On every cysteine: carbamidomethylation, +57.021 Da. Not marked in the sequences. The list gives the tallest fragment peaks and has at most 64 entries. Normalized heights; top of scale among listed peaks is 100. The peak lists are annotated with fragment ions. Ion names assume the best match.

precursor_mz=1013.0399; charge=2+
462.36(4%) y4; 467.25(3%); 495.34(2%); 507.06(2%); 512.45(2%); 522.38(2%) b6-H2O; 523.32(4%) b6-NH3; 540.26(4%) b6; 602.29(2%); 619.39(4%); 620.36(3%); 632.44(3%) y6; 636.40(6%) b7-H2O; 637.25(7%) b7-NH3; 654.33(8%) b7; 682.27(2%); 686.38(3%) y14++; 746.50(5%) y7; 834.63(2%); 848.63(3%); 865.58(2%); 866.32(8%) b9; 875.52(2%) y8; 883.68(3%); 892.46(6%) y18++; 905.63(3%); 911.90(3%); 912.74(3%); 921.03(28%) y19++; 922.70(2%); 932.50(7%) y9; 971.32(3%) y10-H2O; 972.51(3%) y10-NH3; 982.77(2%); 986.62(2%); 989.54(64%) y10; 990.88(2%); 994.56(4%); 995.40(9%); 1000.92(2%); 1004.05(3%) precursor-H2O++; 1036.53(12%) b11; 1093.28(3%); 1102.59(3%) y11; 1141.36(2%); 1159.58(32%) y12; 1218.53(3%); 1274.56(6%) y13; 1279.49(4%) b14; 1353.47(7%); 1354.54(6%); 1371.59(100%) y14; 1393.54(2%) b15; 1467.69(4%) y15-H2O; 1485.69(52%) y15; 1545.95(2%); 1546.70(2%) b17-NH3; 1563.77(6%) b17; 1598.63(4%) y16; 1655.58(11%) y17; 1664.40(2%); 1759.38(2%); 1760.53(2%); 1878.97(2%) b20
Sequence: AIGQGINPDGIGGENGLTLTK 0.99
Modified residues: none; Calculated mass: 2024.0538 Da; Cleavages seen: 16 of 20; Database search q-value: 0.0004; Observed mass: 2024.065 Da; Specificity: one end was not made by the enzyme

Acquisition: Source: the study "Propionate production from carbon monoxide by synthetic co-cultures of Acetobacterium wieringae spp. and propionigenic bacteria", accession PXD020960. Organisms in this study: Acetobacterium wieringae and Anaerotignum neopropionicum DSM 3847. Proteolysis: trypsin. Precursors were fragmented using CID; instrument: LTQ Orbitrap. Expect fragment mass errors of up to 0.5 m/z.